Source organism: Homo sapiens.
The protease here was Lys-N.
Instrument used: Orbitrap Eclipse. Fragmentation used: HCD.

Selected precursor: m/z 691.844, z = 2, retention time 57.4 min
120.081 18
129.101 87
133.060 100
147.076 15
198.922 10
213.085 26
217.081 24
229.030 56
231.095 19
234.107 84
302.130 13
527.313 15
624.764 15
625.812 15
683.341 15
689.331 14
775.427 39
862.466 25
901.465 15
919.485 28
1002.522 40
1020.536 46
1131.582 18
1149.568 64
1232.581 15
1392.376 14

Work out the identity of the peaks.
120.081,imm. F
133.060,y1
213.085,int(ET-18)
217.081,y2-17
231.095,int(ET)
234.107,y2
527.313,b5
625.812,b12(2+)
775.427,b7
862.466,b8
901.465,b9-18
919.485,b9
1002.522,b10-18
1020.536,b10
1149.568,b11

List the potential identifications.
KGVLETFSGTETN
Assignment confidence: 0.99
Competing matches: -

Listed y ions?
y1 and y2.

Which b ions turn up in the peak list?
b5, b7, b8, b9, b10, b11 and b12.

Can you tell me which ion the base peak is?
It is y1 at m/z 133.060: the last residue (N), charge 1+.

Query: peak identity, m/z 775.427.
At m/z 775.427 the ion is b7, which denotes the first 7 residues (KGVLETF), charge 1+.